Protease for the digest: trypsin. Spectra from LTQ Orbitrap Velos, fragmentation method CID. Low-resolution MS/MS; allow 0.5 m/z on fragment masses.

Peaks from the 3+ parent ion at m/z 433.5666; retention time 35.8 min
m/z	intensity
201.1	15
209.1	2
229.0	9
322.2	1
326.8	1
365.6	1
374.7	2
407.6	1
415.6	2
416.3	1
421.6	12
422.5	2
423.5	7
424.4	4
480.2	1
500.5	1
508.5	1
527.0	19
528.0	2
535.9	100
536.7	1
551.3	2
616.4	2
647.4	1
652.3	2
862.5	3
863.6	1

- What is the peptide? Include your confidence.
  1. DIAHPITQTFR 99%

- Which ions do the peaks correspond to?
  - a2, 201.1
- b2, 229.0
- y9-H2O 2+, 527.0
- y9 2+, 535.9
- b6, 647.4
- y5, 652.3
- y7, 862.5
- y7 isotope, 863.6

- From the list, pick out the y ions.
  y5, y7 and y9.

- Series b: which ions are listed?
  b2 and b6.

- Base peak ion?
  The ion at m/z 535.9 is y9 2+, corresponding to the last 9 residues (AHPITQTFR), charge 2+.